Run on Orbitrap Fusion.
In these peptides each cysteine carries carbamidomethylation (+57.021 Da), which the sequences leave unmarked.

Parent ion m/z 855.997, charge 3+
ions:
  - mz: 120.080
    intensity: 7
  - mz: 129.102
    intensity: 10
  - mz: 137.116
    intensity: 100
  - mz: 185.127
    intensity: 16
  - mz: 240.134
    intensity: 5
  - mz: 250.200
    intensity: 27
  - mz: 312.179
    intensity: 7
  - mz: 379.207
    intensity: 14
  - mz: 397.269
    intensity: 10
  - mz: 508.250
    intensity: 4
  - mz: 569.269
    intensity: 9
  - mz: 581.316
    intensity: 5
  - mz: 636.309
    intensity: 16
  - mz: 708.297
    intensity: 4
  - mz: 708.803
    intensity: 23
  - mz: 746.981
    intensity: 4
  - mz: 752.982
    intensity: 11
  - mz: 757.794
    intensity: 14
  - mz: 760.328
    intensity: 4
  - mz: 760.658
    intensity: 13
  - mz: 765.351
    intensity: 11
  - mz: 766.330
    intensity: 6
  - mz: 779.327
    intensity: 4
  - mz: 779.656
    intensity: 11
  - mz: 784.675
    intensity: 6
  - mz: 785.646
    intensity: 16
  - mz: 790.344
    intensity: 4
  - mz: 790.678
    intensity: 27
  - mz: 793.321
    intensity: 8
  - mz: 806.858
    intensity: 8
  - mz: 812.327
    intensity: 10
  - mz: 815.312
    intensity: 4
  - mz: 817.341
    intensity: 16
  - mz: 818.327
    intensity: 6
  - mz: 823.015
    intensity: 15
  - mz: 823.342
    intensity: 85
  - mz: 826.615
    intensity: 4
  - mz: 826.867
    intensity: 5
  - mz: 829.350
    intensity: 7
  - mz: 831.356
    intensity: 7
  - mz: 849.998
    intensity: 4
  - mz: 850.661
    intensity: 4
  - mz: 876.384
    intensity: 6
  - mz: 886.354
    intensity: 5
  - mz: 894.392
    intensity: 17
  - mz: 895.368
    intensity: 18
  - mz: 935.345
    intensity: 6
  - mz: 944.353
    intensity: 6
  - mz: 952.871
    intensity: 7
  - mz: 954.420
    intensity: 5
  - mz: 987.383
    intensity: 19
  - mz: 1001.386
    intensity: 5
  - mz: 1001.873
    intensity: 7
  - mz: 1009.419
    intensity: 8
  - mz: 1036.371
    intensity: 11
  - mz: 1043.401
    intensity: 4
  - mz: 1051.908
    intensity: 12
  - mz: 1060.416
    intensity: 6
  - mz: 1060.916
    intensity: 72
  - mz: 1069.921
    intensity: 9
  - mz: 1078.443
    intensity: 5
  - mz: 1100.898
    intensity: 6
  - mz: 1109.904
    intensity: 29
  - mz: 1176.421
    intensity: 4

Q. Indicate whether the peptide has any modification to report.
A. Yes, the following: a heavy SILAC label on K2, phosphorylation on S4, a heavy SILAC label on R10, phosphorylation on S12 and a heavy SILAC label on R21.

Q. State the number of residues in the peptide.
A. 21 residues.

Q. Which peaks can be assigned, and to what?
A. {"F immonium": 120.08, "y1": 185.13, "b2": 250.20, "y3": 379.21, "b3": 397.27, "y4": 508.25, "b5-H3PO4": 581.32, "y6": 636.31, "y13-H3PO4++": 708.80, "y13++": 757.79, "y7": 765.35, "y14++": 815.31, "precursor-H3PO4+++": 823.34, "precursor-H2O+++": 850.00, "y8-H2O": 876.38, "y8": 894.39, "y16-H3PO4++": 895.37, "y16-H2O++": 935.35, "y16++": 944.35, "y17-H3PO4++": 952.87, "b8-H3PO4": 954.42, "y9": 1009.42, "y18-H3PO4++": 1036.37, "y10-H3PO4": 1078.44, "y19-H3PO4++": 1109.90, "y10": 1176.42}

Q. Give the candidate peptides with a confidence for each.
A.
1) LK(+8)FS(ph)DEEDGR(+10)DS(ph)DEEGAEGHR(+10) (confidence 99%)

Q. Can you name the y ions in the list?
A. y1, y3, y4, y6, y7, y8, y9, y10, y13, y14 and y16.

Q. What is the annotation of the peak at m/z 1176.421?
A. m/z 1176.421 is assigned as y10, that is, the last 10 residues (SDEEGAEGHR), charge 1+.

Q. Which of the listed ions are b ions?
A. b2 and b3.